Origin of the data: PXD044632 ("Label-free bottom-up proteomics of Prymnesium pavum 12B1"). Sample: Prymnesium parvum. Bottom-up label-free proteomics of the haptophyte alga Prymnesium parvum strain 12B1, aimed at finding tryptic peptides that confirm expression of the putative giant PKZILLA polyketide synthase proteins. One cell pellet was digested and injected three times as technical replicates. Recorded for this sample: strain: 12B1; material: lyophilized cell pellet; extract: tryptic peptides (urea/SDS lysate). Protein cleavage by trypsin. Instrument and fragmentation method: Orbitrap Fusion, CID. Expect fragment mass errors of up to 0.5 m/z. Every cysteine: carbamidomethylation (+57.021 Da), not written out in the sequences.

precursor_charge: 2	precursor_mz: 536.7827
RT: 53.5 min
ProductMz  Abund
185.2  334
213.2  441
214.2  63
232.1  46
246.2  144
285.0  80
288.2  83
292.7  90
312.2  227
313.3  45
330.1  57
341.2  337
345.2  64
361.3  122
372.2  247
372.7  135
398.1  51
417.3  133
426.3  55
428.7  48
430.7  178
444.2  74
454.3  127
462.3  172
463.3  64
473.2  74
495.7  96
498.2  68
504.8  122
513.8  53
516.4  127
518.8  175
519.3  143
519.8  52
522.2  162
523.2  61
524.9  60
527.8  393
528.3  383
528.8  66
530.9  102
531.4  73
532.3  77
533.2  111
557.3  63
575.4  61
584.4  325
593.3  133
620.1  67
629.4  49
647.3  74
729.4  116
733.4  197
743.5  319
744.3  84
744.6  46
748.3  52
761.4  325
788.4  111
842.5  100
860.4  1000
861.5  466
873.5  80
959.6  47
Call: IVVNDDELR
Est. probability: 99%
Elemental formula: C45H77N13O17; Mass error: -4.8 ppm; Share of listed intensity explained: 42%; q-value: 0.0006; Species: Prymnesium parvum; Precursor neutral mass: 1071.551 Da; Residues the ladder does not order: L8-R9
Ions assigned: 288.2 [y2], 417.3 [y3], 532.3 [y4], 647.3 [y5], 761.4 [y6], 860.4 [y7], 430.7 [y7 2+], 959.6 [y8], 213.2 [b2], 312.2 [b3], 426.3 [b4], 629.4 [y5-H2O], 842.5 [y7-H2O], 185.2 [a2], 527.8 [parent-H2O 2+], 861.5 [y7 M+1]